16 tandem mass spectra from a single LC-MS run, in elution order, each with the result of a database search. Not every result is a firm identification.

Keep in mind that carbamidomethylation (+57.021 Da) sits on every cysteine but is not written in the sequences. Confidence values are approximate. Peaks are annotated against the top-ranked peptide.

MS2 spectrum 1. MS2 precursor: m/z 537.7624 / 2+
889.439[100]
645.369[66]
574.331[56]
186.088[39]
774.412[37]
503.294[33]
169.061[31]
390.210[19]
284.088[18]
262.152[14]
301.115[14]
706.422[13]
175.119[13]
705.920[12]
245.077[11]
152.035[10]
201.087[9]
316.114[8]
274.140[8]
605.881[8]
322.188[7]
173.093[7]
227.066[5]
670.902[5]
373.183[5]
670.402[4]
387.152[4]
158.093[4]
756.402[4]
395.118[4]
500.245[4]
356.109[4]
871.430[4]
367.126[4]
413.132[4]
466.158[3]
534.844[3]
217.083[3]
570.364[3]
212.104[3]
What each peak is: 175.119: y1, 262.152: y2, 390.210: y3, 503.294: y4, 574.331: y5, 645.369: y6, 774.412: y7, 889.439: y8, 186.088: b2, 301.115: b3, 373.183: y3-NH3, 756.402: y7-H2O, 871.430: y8-H2O, 500.245: y9-H2O^2, 169.061: b2-NH3, 284.088: b3-NH3, 413.132: b4-NH3, 158.093: a2, 173.093: internal-EA-CO, 201.087: internal-EA, 217.083: internal-DE-CO, 227.066: internal-DE-H2O, 245.077: internal-DE, 316.114: internal-DEA, 387.152: internal-DEAA
Best match: GQDEAALQSR - almost certain
Explained intensity: 85%
Bond coverage: 8 of 9
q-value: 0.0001
Residues whose order the peaks leave open: G1-Q2

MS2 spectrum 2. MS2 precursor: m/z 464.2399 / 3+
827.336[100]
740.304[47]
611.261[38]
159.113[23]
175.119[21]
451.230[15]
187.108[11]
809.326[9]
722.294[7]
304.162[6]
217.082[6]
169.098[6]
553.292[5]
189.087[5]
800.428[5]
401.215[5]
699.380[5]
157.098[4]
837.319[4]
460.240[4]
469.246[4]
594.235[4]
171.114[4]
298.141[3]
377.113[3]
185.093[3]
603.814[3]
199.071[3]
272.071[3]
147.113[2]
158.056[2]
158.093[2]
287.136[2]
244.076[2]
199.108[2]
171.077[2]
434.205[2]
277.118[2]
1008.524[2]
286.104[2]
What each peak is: 175.119: y1, 304.162: y2, 401.215: y3, 699.380: y6, 800.428: y7, 469.246: y8^2, 1008.524: y9, 553.292: y10^2, 603.814: y11^2, 185.093: b2, 158.093: y1-NH3, 287.136: y2-NH3, 460.240: y8-H2O^2, 157.098: a2
Best match: SPTPAHTGQLPER - almost certain
Explained intensity: 19%
Bond coverage: 9 of 12
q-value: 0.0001
Source protein: Uncharacterized protein (CHLRE_06g278097v5, A8J980)
Position in protein: 142-154
Residues whose order the peaks leave open: S1-P2, G8-L10
Likely co-fragmented peptide: VSECFER (2+, m/z 463.71): 187.108: b2, 451.230: y3, 611.261: y4, 740.304: y5, 827.336: y6

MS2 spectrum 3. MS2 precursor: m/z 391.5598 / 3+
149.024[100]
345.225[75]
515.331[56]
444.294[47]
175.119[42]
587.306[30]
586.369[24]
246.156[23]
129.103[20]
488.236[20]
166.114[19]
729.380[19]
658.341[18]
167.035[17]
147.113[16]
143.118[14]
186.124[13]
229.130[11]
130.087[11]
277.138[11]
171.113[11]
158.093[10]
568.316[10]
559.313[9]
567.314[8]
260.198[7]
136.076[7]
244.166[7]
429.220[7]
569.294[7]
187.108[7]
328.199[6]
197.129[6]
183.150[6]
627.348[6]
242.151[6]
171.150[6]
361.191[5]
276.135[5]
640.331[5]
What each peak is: 175.119: y1, 246.156: y2, 345.225: y3, 444.294: y4, 515.331: y5, 586.369: y6, 488.236: b4, 587.306: b5, 658.341: b6, 729.380: b7, 158.093: y1-NH3, 229.130: y2-NH3, 328.199: y3-NH3, 569.294: b5-H2O, 640.331: b6-H2O, 559.313: a5, 143.118: internal-VA-CO, 171.113: internal-VA, 242.151: internal-VAA
Best match: KTEEVAAVVAR - almost certain
Explained intensity: 60%
Bond coverage: 7 of 10
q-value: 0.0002
Source protein: AB hydrolase-1 domain-containing protein (CHLRE_06g278263v5, A0A2K3DPA7)
Position in protein: 405-415
Residues whose order the peaks leave open: K1-E4

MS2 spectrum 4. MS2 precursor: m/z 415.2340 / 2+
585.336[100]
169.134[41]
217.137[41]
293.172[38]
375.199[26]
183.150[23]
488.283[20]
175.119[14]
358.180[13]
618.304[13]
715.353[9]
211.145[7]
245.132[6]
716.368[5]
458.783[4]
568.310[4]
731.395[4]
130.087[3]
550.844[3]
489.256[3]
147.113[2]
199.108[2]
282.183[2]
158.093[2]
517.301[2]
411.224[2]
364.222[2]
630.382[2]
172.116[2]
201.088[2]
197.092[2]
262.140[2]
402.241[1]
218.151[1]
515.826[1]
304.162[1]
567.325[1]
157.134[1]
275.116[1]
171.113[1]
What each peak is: 175.119: y1, 304.162: y2, 375.199: y3, 488.283: y4, 585.336: y5, 293.172: y5^2, 245.132: b2, 158.093: y1-NH3, 567.325: y5-H2O, 568.310: y5-NH3, 217.137: a2, 183.150: internal-PI-CO, 201.088: internal-AE, 211.145: internal-PI, 282.183: internal-PIA, 411.224: internal-PIAE
Best match: IMPIAER - almost certain
Explained intensity: 71%
Bond coverage: 5 of 6
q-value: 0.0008
Residues whose order the peaks leave open: I1-M2

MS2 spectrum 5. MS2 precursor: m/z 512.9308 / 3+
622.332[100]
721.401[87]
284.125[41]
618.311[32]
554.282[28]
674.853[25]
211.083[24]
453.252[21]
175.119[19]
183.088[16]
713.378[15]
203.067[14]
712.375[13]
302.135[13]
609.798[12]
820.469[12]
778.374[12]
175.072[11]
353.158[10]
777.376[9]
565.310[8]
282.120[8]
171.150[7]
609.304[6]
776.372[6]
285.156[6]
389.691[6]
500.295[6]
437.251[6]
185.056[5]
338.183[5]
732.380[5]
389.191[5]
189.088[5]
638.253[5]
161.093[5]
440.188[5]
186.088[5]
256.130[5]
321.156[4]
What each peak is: 175.119: y1, 453.252: y8^2, 554.282: y10^2, 618.311: y11^2, 674.853: y12^2, 189.088: b2, 732.380: y6-NH3, 609.304: y11-H2O^2, 609.798: y11-NH3^2, 161.093: a2
Best match: STLQSDGVFRSSPR - highly likely
Explained intensity: 25%
Bond coverage: 5 of 13
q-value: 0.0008
Source protein: Photosystem II CP47 reaction center protein (psbB, P37255)
Position in protein: 435-448
Residues whose order the peaks leave open: S1-T2, S5-D6, G7-P13
Likely co-fragmented peptide: DSVVGQVYR (2+, m/z 511.77): 203.067: b2, 302.135: b3, 338.183: y2, 437.251: y3, 565.310: y4, 622.332: y5, 721.401: y6, 820.469: y7

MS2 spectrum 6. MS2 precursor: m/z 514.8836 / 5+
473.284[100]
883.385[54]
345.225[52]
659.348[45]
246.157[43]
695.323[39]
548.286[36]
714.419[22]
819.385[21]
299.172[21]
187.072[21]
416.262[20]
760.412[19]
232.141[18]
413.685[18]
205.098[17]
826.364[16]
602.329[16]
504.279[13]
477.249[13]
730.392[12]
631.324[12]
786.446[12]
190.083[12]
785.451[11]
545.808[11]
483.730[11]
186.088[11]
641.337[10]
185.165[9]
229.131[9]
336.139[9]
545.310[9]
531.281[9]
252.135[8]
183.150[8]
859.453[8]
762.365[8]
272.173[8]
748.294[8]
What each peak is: 246.157: y2, 345.225: y3, 416.262: y4, 473.284: y5, 602.329: y6, 659.348: y7, 730.392: y8, 299.172: b3, 786.446: b14^2, 229.131: y2-NH3, 641.337: y7-H2O, 186.088: internal-GQ, 187.072: internal-GE
Best match: IGQIM(ox)KPNTPHKPLPATAGEGAVAR - highly likely
Explained intensity: 46%
Bond coverage: 9 of 24
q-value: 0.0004
Source protein: Succinate dehydrogenase [ubiquinone] flavoprotein subunit, mitochondrial (CHLRE_14g619133v5, A8HP06)
Position in protein: 460-484
Residues whose order the peaks leave open: I1-Q3, I4-L14, P15-T17, A24-R25

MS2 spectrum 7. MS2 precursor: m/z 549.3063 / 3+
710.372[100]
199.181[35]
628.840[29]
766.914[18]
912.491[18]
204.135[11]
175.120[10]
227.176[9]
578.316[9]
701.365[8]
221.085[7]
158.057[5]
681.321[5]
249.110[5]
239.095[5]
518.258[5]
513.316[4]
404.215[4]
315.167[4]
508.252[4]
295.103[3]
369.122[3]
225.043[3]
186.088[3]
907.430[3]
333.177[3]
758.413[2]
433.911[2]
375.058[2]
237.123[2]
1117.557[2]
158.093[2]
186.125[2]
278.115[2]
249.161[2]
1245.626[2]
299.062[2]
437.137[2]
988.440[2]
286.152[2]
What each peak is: 175.120: y1, 513.316: y4, 758.413: y7, 912.491: y9, 628.840: y12^2, 710.372: y13^2, 766.914: y14^2, 227.176: b2, 578.316: b5, 158.093: y1-NH3, 286.152: y2-NH3, 701.365: y13-H2O^2, 199.181: a2, 508.252: internal-YTSR
Best match: LLYTSRPGSASPIQR - almost certain
Explained intensity: 73%
Bond coverage: 8 of 14
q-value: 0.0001
Source protein: Plastid lipid-associated protein/fibrillin conserved domain-containing protein (CHLRE_03g176350v5, A0A2K3DXF5)
Position in protein: 115-129
Residues whose order the peaks leave open: T4-S5, P7-G8, S9-S11, P12-Q14

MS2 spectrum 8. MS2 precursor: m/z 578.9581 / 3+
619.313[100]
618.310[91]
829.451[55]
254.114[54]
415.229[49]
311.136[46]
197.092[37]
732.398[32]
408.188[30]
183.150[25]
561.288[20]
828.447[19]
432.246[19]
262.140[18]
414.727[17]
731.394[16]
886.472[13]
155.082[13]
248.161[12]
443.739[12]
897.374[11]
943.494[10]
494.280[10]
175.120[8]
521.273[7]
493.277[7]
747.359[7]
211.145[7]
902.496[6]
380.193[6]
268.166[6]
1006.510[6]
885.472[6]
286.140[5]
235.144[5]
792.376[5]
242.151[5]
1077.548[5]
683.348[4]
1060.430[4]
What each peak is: 248.161: y2, 792.376: y7, 1006.510: y9, 1077.548: y10, 747.359: y14^2, 242.151: b2, 943.494: b9
Best match: IQADVMATLKDDADTK - highly likely
Explained intensity: 6%
Bond coverage: 5 of 15
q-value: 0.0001
Residues whose order the peaks leave open: I1-Q2, A3-M6, T8-L9, K10-D14, T15-K16
Likely co-fragmented peptide: VNGGPLGEGLDK (2+, m/z 578.31): 262.140: y2, 432.246: y4, 561.288: y5, 618.310: y6, 731.394: y7, 828.447: y8, 885.472: y9

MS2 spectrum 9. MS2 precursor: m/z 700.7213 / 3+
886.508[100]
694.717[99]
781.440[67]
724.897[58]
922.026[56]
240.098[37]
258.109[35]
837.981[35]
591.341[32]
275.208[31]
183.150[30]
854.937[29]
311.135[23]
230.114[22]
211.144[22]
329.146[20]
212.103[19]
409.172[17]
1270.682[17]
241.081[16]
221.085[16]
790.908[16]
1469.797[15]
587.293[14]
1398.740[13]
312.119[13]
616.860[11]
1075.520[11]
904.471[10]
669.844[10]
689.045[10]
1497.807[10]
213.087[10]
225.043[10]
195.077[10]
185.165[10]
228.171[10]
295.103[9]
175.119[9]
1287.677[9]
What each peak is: 275.208: y2, 616.860: y10^2, 724.897: y12^2, 781.440: y13^2, 837.981: y14^2, 886.508: y15^2, 591.341: y15^3, 922.026: y16^2, 258.109: b2, 329.146: b3, 240.098: b2-H2O, 241.081: b2-NH3, 311.135: b3-H2O, 312.119: b3-NH3, 409.172: b4-NH3, 669.844: b12-H2O^2, 790.908: b14-H2O^2, 854.937: b15-H2O^2, 904.471: b16-H2O^2, 230.114: a2, 694.717: precursor-H2O^3, 183.150: internal-PL-CO, 211.144: internal-PL, 228.171: internal-VK
Best match: QEAPLITDRFNALEQVKK - highly likely
Explained intensity: 81%
Bond coverage: 7 of 17
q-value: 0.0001
Source protein: Cytochrome b559 subunit alpha (psbE, P48268)
Position in protein: 61-78
Residues whose order the peaks leave open: Q1-E2, T7-D8, R9-V16

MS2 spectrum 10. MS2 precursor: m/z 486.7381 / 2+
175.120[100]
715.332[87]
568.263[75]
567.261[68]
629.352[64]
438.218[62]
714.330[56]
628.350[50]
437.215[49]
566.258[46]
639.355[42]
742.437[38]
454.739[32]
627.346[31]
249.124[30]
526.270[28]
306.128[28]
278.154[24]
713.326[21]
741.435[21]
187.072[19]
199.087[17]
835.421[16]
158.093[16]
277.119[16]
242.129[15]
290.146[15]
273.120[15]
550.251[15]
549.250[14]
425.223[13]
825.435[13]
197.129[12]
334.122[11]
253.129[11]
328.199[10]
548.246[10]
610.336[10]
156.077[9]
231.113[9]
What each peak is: 278.154: y2, 425.223: y3, 526.270: y4, 639.355: y5, 825.435: y6, 334.122: b2, 306.128: a2, 454.739: precursor-CH4SO^2
Best match: M(ox)WITFMK - highly likely
Explained intensity: 16%
Bond coverage: 5 of 6
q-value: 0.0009
Source protein: Uncharacterized protein (CHLRE_12g490500v5, A8ILP2)
Position in protein: 147-153
Residues whose order the peaks leave open: M6-K7

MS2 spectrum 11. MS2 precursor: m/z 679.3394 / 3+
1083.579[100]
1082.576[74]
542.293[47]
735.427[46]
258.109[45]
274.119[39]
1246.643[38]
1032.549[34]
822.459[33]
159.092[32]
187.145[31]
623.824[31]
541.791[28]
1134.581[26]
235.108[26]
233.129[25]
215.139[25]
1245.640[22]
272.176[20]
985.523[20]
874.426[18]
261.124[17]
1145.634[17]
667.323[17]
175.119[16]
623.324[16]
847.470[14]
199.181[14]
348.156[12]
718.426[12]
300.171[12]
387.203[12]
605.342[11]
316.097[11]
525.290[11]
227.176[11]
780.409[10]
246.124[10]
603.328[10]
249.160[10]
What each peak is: 175.119: y1, 525.290: y4, 735.427: y6, 822.459: y7, 985.523: y8, 1082.576: y9, 541.791: y9^2, 1245.640: y10, 623.324: y10^2, 258.109: b3, 348.156: internal-PYS, 387.203: internal-SWI, 159.092: Imm-W, 1083.579: y9 iso1
Best match: AADFSWIYPYSPLHNVR - almost certain
Explained intensity: 47%
Bond coverage: 8 of 16
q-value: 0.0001
Residues whose order the peaks leave open: A1-D3, F4-I7, P12-L13, H14-V16

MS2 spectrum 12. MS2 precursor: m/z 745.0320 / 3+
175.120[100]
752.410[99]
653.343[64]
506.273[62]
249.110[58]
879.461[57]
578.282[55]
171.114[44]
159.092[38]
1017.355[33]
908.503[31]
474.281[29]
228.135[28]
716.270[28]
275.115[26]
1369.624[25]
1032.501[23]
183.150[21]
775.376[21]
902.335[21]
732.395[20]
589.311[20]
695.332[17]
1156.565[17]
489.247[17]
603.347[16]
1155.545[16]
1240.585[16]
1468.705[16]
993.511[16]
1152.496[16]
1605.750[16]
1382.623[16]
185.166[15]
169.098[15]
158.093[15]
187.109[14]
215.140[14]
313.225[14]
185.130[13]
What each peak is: 175.120: y1, 506.273: y4, 653.343: y5, 752.410: y6, 908.503: y8, 1240.585: y11, 1369.624: y12, 1468.705: y13, 1605.750: y14, 171.114: b2, 228.135: b3, 993.511: b9, 1382.623: b13, 158.093: y1-NH3, 489.247: y4-NH3, 215.140: internal-IT, 159.092: Imm-W
Best match: AVGITWHVECGDGVVFPFSR - almost certain
Explained intensity: 52%
Bond coverage: 12 of 19
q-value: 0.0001
Source protein: SnoaL-like domain-containing protein (CHLRE_02g088500v5, A0A2K3E146)
Position in protein: 160-179
Residues whose order the peaks leave open: A1-V2, I4-W6, C10-D12, P17-S19

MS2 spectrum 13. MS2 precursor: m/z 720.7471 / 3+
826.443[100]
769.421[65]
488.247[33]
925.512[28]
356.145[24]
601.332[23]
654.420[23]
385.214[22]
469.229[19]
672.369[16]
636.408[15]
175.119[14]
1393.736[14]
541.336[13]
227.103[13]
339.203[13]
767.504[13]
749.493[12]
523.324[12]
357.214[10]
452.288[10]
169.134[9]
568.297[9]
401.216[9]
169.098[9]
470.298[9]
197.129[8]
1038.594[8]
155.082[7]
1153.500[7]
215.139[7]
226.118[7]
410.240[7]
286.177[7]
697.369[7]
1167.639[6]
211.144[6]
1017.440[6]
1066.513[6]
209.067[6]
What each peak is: 175.119: y1, 401.216: y3, 488.247: y4, 601.332: y5, 672.369: y6, 769.421: y7, 385.214: y7^2, 826.443: y8, 925.512: y9, 1038.594: y10, 1167.639: y11, 1393.736: y13, 697.369: y13^2, 357.214: b4, 470.298: b5, 541.336: b6, 654.420: b7, 767.504: b8, 339.203: b4-H2O, 452.288: b5-H2O, 523.324: b6-H2O, 636.408: b7-H2O, 749.493: b8-H2O, 155.082: internal-GP, 169.098: internal-PA, 197.129: internal-LT-H2O, 211.144: internal-LP, 215.139: internal-LT, 226.118: internal-GPA, 227.103: internal-PE, 286.177: internal-ALT, 356.145: internal-PEE, 469.229: internal-LPEE, 568.297: internal-PEELV
Best match: AALTLALLPEELVGPAISPER - almost certain
Explained intensity: 93%
Bond coverage: 15 of 20
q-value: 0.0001
Source protein: Terpene cyclase/mutase family member (CHLRE_01g011100v5, A0A2K3E5J2)
Position in protein: 502-522
Residues whose order the peaks leave open: A1-T4, P9-E10, P19-E20

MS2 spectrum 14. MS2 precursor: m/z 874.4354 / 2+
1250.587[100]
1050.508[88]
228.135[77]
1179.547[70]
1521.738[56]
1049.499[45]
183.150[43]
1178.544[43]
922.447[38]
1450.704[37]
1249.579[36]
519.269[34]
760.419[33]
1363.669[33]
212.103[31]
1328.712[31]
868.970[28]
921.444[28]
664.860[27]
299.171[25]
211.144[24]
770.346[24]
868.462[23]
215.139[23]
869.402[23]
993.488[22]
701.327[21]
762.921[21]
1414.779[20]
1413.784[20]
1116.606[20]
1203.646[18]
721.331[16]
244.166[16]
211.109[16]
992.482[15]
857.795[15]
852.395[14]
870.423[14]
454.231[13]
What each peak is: 519.269: y4, 721.331: y6, 921.444: y8, 992.482: y9, 1049.499: y10, 1178.544: y11, 1249.579: y12, 228.135: b2, 299.171: b3, 211.109: b2-NH3
Best match: VQASLAEGASLSDAWSR - almost certain
Explained intensity: 26%
Bond coverage: 9 of 16
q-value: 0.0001
Source protein: Photosystem II CP47 reaction center protein (psbB, P37255)
Position in protein: 288-304
Residues whose order the peaks leave open: V1-Q2, S4-L5, S10-L11, S12-D13, A14-R17

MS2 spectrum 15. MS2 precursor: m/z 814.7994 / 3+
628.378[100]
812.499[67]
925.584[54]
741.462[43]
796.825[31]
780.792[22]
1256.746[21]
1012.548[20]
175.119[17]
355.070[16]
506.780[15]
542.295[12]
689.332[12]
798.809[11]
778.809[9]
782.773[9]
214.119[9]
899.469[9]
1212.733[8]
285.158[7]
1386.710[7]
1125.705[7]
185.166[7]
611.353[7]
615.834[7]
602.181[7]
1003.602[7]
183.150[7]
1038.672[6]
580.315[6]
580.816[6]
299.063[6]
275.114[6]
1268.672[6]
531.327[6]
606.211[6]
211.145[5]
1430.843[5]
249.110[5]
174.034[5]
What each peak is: 175.119: y1, 531.327: y5, 628.378: y6, 741.462: y7, 812.499: y8, 925.584: y9, 1038.672: y10, 1125.705: y11, 1212.733: y12, 1430.843: y14, 214.119: b2, 285.158: b3, 542.295: b6, 689.332: b7, 899.469: b9, 1012.548: b10, 611.353: y6-NH3, 1386.710: b14-H2O, 183.150: internal-PL-CO, 211.145: internal-PL
Best match: VNATGVM(ox)PLIFASSILALPTALAR - almost certain
Explained intensity: 66%
Bond coverage: 15 of 23
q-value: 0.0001
Source protein: CpSecY (CHLRE_16g681900v5, A0A2K3CV14)
Position in protein: 358-381
Residues whose order the peaks leave open: V1-N2, T4-V6, P8-L9, F11-A12, T20-A23

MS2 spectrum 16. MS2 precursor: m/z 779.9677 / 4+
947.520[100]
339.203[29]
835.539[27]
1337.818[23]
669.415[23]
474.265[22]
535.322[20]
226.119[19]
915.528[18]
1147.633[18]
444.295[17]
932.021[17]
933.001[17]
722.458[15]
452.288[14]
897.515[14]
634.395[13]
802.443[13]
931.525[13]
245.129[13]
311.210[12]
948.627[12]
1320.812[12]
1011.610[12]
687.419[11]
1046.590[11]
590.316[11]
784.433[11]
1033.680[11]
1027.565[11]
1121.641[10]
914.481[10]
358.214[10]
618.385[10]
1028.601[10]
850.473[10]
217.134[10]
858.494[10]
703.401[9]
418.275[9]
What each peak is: 590.316: y5, 703.401: y6, 850.473: y7, 947.520: y8, 474.265: y8^2, 1046.590: y9, 1147.633: y10, 1033.680: b10, 634.395: b6-NH3, 452.288: b9-NH3^2, 226.119: internal-PAG, 339.203: internal-AAVP, 358.214: internal-LLM
Best match: VVPNKLLGVLLMAAVPAGLITVPFIESINK - about even
Likely co-fragmented peptide: MPTFFETFPVLLLDKDGIVR (3+, m/z 780.09): 444.295: y4, 687.419: y6, 802.443: y7, 915.528: y8, 1337.818: y12

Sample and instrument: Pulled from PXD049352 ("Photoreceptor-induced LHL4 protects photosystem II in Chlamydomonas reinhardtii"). The sample was obtained from Chlamydomonas reinhardtii. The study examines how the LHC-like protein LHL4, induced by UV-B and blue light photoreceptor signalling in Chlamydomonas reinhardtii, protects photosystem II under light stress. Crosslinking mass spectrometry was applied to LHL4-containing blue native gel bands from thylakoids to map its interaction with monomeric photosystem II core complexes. Mildly lysed cells crosslinked with DMTMM, thylakoids purified and separated by BN-PAGE; LHL4 bands excised, re-crosslinked, in-gel digested; 180 min LC gradient, Orbitrap Exploris 480, stepped HCD, charge 3-8. The digesting enzyme was trypsin. Acquired on Orbitrap Exploris 480.